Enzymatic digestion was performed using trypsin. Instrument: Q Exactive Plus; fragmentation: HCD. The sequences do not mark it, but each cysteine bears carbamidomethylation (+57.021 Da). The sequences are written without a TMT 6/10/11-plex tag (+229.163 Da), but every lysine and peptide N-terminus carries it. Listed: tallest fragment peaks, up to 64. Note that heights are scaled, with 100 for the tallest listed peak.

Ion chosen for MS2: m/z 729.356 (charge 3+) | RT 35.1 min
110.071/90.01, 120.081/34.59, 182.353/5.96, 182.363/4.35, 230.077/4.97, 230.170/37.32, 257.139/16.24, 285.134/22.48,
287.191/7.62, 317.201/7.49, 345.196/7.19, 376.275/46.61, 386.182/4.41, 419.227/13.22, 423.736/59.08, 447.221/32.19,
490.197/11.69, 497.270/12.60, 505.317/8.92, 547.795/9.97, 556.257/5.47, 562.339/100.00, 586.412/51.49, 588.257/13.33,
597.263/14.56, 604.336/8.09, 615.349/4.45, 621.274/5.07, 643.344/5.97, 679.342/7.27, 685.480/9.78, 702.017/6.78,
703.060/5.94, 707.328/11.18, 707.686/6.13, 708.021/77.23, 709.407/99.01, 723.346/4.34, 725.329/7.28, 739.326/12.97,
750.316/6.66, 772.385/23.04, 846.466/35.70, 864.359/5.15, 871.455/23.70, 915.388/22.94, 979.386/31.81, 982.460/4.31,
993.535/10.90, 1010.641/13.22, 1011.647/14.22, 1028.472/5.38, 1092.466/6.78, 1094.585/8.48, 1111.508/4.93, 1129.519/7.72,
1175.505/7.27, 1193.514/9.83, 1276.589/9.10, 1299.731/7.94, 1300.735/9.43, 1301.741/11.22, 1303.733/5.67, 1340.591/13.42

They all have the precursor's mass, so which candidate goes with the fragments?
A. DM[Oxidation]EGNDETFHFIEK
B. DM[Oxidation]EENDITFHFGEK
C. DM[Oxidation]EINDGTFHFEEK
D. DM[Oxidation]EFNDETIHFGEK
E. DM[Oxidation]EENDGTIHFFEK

B
A count of matched b and y ions gives 4 for A, 20 for B, 4 for C, 10 for D and 8 for E.

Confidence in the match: 99%
Fragment ions: immonium H = 110.071; immonium F = 120.081; ND internal = 230.077; cleaved tag = 230.170; FH-CO internal = 257.139; FH internal = 285.134; a1 = 317.201; b1 = 345.196; y1 = 376.275; TFH internal = 386.182; y5^2 = 423.736; y6^2 = 497.270; y2 = 505.317; y7^2 = 547.795; y3 = 562.339; y8^2 = 604.336; b3 = 621.274; precursor-CH4SO^3 = 708.021; y4 = 709.407; precursor-H2O^3 = 723.346; b10^2 = 739.326; b4 = 750.316; y5 = 846.466; b5 = 864.359; b6-CH4SO = 915.388; b6 = 979.386; y6 = 993.535; b7-CH4SO = 1028.472; b7 = 1092.466; y7 = 1094.585; b8-CH4SO = 1129.519; b8-H2O = 1175.505; b8 = 1193.514; b9-CH4SO = 1276.589; b9 = 1340.591
Likely co-fragmented peptide: GCPVEVPIK, charge 2, m/z 728.93; its peaks: b2 = 447.221; y3 = 586.412; b4 = 643.344; y4 = 685.480; b5 = 772.385; b6 = 871.455; y7 = 1010.641